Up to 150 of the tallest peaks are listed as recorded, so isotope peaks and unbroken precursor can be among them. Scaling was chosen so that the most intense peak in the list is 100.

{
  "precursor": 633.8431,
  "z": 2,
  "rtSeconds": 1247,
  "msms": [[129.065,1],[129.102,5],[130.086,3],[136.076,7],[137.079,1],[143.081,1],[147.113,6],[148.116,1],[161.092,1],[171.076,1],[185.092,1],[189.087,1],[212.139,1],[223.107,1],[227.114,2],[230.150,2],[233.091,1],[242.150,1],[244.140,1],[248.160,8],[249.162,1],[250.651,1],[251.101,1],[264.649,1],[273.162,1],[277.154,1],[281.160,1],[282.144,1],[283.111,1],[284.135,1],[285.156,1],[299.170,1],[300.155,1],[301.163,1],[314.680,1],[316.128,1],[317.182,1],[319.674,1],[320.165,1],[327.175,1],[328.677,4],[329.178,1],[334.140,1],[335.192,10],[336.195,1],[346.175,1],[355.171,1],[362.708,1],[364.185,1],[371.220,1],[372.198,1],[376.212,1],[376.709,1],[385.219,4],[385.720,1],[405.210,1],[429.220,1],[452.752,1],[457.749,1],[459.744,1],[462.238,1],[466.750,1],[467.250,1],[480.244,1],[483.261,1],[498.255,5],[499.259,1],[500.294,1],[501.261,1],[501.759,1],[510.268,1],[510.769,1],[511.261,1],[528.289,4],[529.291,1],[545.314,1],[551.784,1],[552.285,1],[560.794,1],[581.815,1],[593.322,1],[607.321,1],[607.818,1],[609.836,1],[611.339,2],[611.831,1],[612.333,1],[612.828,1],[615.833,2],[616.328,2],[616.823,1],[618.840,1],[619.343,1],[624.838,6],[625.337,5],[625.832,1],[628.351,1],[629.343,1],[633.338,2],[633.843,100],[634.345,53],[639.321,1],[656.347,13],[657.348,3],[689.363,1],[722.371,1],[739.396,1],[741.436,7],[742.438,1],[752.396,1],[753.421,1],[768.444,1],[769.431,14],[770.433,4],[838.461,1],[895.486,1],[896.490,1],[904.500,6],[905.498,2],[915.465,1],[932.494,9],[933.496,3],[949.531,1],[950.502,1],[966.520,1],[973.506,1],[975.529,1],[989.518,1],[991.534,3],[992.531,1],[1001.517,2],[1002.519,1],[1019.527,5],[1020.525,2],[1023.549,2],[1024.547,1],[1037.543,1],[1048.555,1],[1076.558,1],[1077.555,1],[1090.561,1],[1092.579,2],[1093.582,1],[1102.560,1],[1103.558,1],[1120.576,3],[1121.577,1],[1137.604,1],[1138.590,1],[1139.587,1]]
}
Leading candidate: SRGAGVQLYSTK (almost certain, 99%)
Mods: none
Theoretical neutral mass: 1265.6728 Da
Matched intensity: 92%
Bond coverage: 10 of 11
Stretches of unproven order: S1-R2
Identified fragments:
* 129.065 = int(GA)
* 129.102 = y1-H2O
* 130.086 = y1-NH3
* 136.076 = imm(Y)
* 137.079 = imm(Y) M+1
* 147.113 = y1
* 148.116 = y1 M+1
* 161.092 = int(ST-CO)
* 171.076 = int(ST-H2O)
* 189.087 = int(ST)
* 223.107 = int(YS-CO)
* 227.114 = b2-NH3
* 230.150 = y2-H2O
* 233.091 = int(YS-H2O)
* 242.150 = int(QL)
* 244.140 = b2
* 248.160 = y2
* 249.162 = int(LY-CO)
* 251.101 = int(YS)
* 264.649 = b6²⁺
* 277.154 = int(LY)
* 284.135 = b3-NH3
* 285.156 = int(GVQ)
* 301.163 = b3
* 317.182 = y3-H2O
* 319.674 = b7-H2O²⁺
* 320.165 = b7-NH3²⁺
* 328.677 = b7²⁺
* 329.178 = b7²⁺ M+1
* 335.192 = y3
* 336.195 = y3 M+1
* 346.175 = int(LYS-H2O)
* 355.171 = b4-NH3
* 364.185 = int(LYS)
* 372.198 = b4
* 376.212 = b8-H2O²⁺
* 376.709 = b8-NH3²⁺
* 385.219 = b8²⁺
* 385.720 = b8²⁺ M+1
* 405.210 = int(QLY)
* 429.220 = b5
* 457.749 = b9-H2O²⁺
* 466.750 = b9²⁺
* 467.250 = b9²⁺ M+1
* 480.244 = y4-H2O
* 498.255 = y4
* 499.259 = y4 M+1
* 500.294 = a6
* 501.261 = b10-H2O²⁺
* 501.759 = b10-H2O²⁺ M+1
* 510.268 = b10²⁺
* 510.769 = b10²⁺ M+1
* 511.261 = b6-NH3
* 528.289 = b6
* 529.291 = b6 M+1
* 551.784 = b11-H2O²⁺
* 552.285 = b11-H2O²⁺ M+1
* 560.794 = b11²⁺
* 581.815 = y11-NH3²⁺
* 611.339 = y5
* 624.838 = prec-H2O²⁺
* 625.337 = prec-H2O²⁺ M+1
* 628.351 = a7
* 633.843 = prec²⁺
* 634.345 = prec²⁺ M+1
* 639.321 = b7-NH3
* 656.347 = b7
* 657.348 = b7 M+1
* 722.371 = y6-NH3
* 739.396 = y6
* 741.436 = a8
* 742.438 = a8 M+1
* 769.431 = b8
* 770.433 = b8 M+1
* 838.461 = y7
* 895.486 = y8
* 896.490 = y8 M+1
* 904.500 = a9
* 905.498 = a9 M+1
* 915.465 = b9-NH3
* 932.494 = b9
* 933.496 = b9 M+1
* 966.520 = y9
* 991.534 = a10
* 992.531 = a10 M+1
* 1001.517 = b10-H2O
* 1002.519 = b10-H2O M+1
* 1019.527 = b10
* 1020.525 = b10 M+1
* 1023.549 = y10
* 1024.547 = y10 M+1
* 1092.579 = a11
* 1093.582 = a11 M+1
* 1102.560 = b11-H2O
* 1103.558 = b11-H2O M+1
* 1120.576 = b11
* 1121.577 = b11 M+1

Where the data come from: Experimental condition: run type: standard. Fragmented by HCD. The sample consists of synthetic peptides.